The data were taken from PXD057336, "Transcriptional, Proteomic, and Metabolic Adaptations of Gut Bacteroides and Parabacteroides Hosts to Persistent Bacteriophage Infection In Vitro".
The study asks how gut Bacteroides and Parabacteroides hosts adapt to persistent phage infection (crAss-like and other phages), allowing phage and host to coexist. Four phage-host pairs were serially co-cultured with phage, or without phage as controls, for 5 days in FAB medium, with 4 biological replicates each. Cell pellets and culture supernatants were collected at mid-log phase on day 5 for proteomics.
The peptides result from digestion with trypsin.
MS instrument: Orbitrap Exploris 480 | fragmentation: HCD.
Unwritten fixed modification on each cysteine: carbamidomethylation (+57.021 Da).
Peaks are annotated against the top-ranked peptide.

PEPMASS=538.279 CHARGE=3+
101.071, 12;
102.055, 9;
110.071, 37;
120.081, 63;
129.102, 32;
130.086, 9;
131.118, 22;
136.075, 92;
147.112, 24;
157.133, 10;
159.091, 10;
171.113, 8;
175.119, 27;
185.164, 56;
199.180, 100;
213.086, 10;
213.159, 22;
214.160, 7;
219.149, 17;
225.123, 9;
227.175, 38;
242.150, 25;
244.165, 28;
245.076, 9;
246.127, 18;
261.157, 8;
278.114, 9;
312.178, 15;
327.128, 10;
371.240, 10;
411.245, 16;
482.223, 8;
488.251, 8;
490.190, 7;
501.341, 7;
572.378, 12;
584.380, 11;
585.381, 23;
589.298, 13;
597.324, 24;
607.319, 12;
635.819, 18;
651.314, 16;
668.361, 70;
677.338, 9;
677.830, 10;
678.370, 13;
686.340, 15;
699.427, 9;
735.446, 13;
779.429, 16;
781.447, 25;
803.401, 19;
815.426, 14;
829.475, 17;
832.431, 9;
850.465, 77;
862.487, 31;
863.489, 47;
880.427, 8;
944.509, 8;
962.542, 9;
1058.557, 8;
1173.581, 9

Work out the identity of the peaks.
immonium Y = 136.075; y5 = 668.361; immonium H = 110.071; y1 = 175.119; y6 = 781.447; b2 = 242.150; y4 = 597.324; y10++ = 635.819; y3 = 411.245; b6-H2O = 651.314; y2 = 312.178; y11++ = 686.340; immonium Q = 101.071; y11-NH3++ = 677.830; PDN internal = 327.128; immonium W = 159.091; b2-NH3 = 225.123; y9 = 1173.581; y11-H2O++ = 677.338; y7 = 944.509; y8 = 1058.557; PDNY internal = 490.190

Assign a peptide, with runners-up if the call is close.
IQTPDNYIAWVHR [99%]
Probable second peptide in the scan: KMDLYTQYAIAVAK, charge 3, m/z 538.96; its peaks: y1 = 147.112; b4 = 488.251; y5 = 501.341; y6 = 572.378; b7 = 880.427